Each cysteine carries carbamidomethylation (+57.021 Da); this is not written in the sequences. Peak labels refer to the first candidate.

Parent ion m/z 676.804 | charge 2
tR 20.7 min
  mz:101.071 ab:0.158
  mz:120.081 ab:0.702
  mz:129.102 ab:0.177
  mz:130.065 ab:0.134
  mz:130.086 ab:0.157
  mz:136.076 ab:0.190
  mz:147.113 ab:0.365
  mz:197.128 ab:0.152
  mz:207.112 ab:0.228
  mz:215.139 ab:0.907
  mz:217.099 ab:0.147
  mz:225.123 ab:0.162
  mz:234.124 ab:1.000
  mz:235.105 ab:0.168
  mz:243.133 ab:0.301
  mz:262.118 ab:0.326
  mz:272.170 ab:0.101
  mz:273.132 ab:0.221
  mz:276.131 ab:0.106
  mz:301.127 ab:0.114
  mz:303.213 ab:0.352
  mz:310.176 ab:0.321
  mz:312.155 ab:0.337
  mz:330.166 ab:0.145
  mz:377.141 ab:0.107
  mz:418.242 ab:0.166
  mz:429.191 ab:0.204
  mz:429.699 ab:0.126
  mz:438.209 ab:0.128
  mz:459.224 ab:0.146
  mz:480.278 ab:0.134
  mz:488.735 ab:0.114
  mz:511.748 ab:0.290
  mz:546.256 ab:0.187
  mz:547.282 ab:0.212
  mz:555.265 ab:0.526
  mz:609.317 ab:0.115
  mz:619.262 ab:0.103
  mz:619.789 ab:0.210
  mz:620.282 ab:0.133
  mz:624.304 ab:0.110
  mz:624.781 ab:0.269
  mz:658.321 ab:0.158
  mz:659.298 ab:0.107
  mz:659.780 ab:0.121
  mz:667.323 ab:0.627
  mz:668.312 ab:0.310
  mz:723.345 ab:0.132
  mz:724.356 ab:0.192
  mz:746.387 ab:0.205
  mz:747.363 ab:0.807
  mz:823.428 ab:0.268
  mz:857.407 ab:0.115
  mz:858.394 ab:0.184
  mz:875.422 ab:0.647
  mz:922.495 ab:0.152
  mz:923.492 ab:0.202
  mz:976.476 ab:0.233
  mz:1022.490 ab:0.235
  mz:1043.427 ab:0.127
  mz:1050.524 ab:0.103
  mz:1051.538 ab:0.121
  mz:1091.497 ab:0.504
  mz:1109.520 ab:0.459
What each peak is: y1 = 147.113, y2 = 310.176, y4 = 480.278, y5 = 609.317, y6 = 746.387, y7 = 875.422, y7++ = 438.209, y8 = 976.476, y8++ = 488.735, y9 = 1091.497, y9++ = 546.256, y10++ = 619.789, b2 = 262.118, b3 = 377.141, b9 = 1043.427, y1-H2O = 129.102, y1-NH3 = 130.086, y7-H2O = 857.407, y7-NH3 = 858.394, y7-NH3++ = 429.699, a2 = 234.124, imm(F) = 120.081, imm(Y) = 136.076
Best match: NFDTEHEGIYK
Match probability: 0.90
Next best: none found
Mods: none | Elemental formula: C60H85N15O21 | Backbone bonds with an ion: 9 of 10 | Protein match: Obscurin (PSYICH_LOCUS8494, A0A9P0GFX6) | Location: 2406-2416 | Species: Psylliodes chrysocephalus | Residues whose order the peaks leave open: G8-I9

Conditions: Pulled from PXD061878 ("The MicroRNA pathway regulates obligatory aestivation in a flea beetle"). Origin (species): Psylliodes chrysocephalus. Digestion protease: trypsin. How were the spectra acquired? On Q Exactive, using HCD.